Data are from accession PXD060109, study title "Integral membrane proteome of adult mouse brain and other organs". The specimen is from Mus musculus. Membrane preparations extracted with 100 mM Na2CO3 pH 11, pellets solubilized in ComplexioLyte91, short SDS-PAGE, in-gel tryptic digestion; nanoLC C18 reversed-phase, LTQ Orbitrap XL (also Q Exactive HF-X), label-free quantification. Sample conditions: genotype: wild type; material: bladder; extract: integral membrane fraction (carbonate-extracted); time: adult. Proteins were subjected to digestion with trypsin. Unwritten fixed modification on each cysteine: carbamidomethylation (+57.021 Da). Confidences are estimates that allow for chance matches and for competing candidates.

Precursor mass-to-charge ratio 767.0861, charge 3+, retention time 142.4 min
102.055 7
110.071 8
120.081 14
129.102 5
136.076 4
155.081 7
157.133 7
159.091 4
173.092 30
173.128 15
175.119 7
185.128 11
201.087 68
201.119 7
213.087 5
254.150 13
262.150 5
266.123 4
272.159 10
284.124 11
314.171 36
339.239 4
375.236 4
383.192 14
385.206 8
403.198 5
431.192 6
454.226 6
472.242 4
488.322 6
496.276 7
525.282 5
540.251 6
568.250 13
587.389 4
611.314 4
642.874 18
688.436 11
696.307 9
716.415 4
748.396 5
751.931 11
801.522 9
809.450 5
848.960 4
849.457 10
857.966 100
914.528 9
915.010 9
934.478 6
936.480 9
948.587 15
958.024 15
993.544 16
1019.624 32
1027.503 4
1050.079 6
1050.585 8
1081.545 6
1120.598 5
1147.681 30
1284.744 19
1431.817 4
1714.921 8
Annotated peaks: y1 (175.119), y2 (262.150), y3 (375.236), y4 (488.322), y5 (587.389), y6 (688.436), y7 (801.522), y8 (948.587), y9 (1019.624), y10 (1147.681), y11 (1284.744), y11²⁺ (642.874), y12 (1431.817), y12²⁺ (716.415), y13²⁺ (751.931), y14²⁺ (809.450), y15 (1714.921), y15²⁺ (857.966), y17²⁺ (958.024), y18²⁺ (993.544), y19²⁺ (1050.079), b2 (201.087), b3 (314.171), b4 (385.206), b5 (472.242), y15-H2O²⁺ (848.960), y15-NH3²⁺ (849.457), b5-H2O (454.226), a2 (173.092), int(LA-CO) (157.133), int(LA) (185.128), int(PD) (213.087), int(LAS-H2O) (254.150), int(HQ) (266.123), int(LAS) (272.159), int(PDA) (284.124), int(PDAF) (431.192), int(PDAFH) (568.250), int(PDAFHQ) (696.307), imm. E (102.055), imm. H (110.071), imm. F (120.081), y19²⁺ 13C (1050.585)
Sequence: AELASIPDAFHQAFLTVLLSR
Confidence: 99%
Next best: none
Modified residues: none | Monoisotopic mass: 2298.2372 Da | Intensity explained: 81% | Cleavages seen: 19 of 20 | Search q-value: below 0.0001 | Taxon: Mus musculus | Precursor neutral mass: 2298.236 Da